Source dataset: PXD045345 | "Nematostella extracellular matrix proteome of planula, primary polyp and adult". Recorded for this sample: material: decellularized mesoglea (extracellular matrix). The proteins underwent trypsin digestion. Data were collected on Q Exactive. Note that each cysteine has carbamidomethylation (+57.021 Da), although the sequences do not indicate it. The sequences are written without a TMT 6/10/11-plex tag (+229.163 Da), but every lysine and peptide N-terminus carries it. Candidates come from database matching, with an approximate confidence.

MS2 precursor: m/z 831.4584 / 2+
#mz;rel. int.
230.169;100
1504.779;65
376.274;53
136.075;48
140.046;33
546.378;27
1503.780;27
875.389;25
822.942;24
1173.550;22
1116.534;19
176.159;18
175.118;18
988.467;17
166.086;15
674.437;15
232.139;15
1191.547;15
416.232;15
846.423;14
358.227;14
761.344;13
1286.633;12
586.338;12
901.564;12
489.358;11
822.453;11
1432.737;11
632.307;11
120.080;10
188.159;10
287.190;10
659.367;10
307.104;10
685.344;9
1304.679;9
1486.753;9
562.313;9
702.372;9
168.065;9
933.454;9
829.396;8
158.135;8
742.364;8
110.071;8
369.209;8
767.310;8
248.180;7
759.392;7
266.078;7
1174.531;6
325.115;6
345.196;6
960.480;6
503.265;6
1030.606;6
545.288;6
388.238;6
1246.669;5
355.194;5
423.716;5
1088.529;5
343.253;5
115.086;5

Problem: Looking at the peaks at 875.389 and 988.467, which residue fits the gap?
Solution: A difference of 113.078 is observed; it matches leucine or isoleucine (L/I), residue mass 113.084.

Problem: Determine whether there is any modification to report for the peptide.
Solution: Negative.

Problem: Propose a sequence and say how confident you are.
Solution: GESEENLQGIK
Assignment confidence: 99%
Could also be: none found

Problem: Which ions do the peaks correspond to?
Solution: cleaved tag 230.17; y1 376.27; y3 546.38; b6 875.39; precursor-NH3^2 822.94; b9 1173.55; b8 1116.53; b7 988.47; y4 674.44; b2 416.23; b5 761.34; b10 1286.63; y6 901.56; y2 489.36; precursor-H2O^2 822.45; b4 632.31; b1 287.19; a7 960.48; b3 503.27; y7 1030.61; a2 388.24; y9 1246.67; a8 1088.53

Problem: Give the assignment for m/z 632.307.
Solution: Peak m/z 632.307 -> b4: the first 4 residues (GESE), charge 1+.

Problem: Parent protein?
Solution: Uncharacterized protein (NEMVEDRAFT_v1g222564, A7T5E2), residues 83 to 93.

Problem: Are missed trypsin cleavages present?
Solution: Zero missed sites.